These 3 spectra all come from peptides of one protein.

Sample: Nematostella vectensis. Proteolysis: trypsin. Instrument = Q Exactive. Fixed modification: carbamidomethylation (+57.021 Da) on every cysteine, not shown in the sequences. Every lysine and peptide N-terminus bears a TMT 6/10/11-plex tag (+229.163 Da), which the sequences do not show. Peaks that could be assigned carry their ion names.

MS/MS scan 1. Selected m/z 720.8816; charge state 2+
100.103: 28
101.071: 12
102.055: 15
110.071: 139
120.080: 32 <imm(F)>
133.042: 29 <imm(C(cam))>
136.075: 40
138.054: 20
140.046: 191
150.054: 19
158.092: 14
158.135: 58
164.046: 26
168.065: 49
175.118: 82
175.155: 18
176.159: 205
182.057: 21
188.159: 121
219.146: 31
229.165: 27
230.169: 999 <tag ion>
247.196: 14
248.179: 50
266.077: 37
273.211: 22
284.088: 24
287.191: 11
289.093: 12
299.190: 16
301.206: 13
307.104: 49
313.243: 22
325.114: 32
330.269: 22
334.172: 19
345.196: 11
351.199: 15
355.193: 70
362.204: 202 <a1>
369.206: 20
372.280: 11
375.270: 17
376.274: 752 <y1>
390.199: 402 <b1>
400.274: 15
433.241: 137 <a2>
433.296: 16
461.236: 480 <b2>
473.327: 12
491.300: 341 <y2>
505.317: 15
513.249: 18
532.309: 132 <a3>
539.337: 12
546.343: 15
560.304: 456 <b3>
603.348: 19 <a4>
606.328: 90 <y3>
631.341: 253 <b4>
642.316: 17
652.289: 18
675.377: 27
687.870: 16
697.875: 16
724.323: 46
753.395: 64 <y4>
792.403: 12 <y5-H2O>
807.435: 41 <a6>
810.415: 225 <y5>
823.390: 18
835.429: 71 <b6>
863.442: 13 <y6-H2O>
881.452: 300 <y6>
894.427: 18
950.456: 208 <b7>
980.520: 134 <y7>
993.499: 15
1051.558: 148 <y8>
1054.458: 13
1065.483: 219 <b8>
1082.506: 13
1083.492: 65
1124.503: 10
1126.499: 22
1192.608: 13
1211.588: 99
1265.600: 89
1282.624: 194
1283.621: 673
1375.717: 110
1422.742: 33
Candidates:
1. CAVAGFDDK - 99%

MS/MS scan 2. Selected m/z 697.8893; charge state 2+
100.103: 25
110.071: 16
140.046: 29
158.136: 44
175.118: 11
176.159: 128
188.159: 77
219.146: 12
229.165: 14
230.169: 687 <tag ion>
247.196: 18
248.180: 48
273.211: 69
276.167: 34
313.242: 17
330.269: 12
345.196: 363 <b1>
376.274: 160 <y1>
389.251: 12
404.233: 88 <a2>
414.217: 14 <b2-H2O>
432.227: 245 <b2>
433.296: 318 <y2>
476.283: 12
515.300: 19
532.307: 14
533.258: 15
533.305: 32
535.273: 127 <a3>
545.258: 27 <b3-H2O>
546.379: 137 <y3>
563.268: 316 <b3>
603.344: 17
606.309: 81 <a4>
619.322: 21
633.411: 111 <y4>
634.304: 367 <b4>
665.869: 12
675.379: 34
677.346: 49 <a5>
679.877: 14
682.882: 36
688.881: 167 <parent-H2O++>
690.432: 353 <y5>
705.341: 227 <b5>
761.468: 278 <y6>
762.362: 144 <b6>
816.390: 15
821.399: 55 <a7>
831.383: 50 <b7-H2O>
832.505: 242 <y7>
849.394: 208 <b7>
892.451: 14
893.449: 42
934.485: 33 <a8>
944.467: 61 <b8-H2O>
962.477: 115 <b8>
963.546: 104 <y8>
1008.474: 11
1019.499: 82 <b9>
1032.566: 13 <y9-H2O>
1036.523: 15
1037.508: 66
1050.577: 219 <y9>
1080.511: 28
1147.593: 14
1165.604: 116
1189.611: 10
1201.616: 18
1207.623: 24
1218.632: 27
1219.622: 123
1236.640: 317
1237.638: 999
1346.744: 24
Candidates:
1. DSMAAGSLGK - 99%

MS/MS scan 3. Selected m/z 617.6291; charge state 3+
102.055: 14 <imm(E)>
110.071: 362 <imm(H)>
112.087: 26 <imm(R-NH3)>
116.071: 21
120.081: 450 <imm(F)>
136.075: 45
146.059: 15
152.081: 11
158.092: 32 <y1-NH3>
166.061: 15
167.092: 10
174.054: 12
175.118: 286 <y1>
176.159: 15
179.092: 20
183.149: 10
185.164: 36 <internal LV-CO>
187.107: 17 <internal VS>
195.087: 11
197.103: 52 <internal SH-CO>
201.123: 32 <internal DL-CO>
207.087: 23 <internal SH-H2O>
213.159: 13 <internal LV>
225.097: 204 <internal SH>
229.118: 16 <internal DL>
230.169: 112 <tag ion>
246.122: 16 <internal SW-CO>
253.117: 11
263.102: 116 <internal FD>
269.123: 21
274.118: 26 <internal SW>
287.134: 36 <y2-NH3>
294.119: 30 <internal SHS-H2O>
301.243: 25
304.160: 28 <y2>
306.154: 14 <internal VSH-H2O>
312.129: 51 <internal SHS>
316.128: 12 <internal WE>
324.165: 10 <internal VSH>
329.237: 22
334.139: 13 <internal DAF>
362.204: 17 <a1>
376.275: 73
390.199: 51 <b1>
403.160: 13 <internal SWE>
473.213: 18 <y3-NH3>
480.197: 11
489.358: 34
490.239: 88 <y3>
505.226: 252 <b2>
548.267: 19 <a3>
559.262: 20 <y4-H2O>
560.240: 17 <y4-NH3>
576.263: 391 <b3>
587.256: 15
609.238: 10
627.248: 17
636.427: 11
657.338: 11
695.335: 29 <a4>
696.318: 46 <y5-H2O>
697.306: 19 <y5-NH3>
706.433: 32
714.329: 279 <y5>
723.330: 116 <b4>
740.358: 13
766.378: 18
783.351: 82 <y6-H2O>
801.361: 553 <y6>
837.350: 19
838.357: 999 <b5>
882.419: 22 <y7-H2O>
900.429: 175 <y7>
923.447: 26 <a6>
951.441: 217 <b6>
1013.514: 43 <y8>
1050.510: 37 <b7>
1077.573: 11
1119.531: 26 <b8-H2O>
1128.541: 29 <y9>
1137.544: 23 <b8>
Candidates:
1. CDAFDLVSHSWER - 99%

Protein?
Uncharacterized protein (NEMVEDRAFT_v1g231809, A7RHG1).

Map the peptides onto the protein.
DSMAAGSLGK (50-59), CAVAGFDDK (194-202), CDAFDLVSHSWER (269-281).

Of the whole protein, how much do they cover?
32/299 residues (11%).